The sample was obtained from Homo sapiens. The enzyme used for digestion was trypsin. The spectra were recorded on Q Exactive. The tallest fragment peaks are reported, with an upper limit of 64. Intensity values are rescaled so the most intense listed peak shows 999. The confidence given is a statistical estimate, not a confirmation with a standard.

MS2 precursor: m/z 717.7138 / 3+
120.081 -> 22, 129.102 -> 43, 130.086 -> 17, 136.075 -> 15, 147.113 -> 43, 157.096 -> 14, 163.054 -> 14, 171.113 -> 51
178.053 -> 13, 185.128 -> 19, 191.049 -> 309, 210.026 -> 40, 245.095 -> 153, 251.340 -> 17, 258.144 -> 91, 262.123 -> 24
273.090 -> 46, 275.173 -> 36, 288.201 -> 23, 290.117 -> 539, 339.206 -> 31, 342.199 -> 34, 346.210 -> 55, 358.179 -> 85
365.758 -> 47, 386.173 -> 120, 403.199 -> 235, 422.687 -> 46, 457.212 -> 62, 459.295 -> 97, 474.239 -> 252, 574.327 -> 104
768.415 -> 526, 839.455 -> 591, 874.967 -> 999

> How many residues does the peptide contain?
20 residues long.

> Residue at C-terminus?
Lysine, written K.

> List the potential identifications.
[Carbamyl]-M[Oxidation]VLAAAGGVEHQQLLDLAQK (very likely, 90%)

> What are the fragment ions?
874.967 -> y17++, 839.455 -> y16++, 290.117 -> b2, 768.415 -> y14++, 191.049 -> b1, 474.239 -> b4, 403.199 -> b3, 574.327 -> y5, 459.295 -> y4, 258.144 -> y2-NH3, 346.210 -> y3, 129.102 -> y1-H2O, 147.113 -> y1, 275.173 -> y2, 339.206 -> b3-CH4SO, 262.123 -> a2, 185.128 -> int(LA), 130.086 -> y1-NH3, 163.054 -> a1, 157.096 -> int(GV)

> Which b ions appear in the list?
b1, b2, b3 and b4.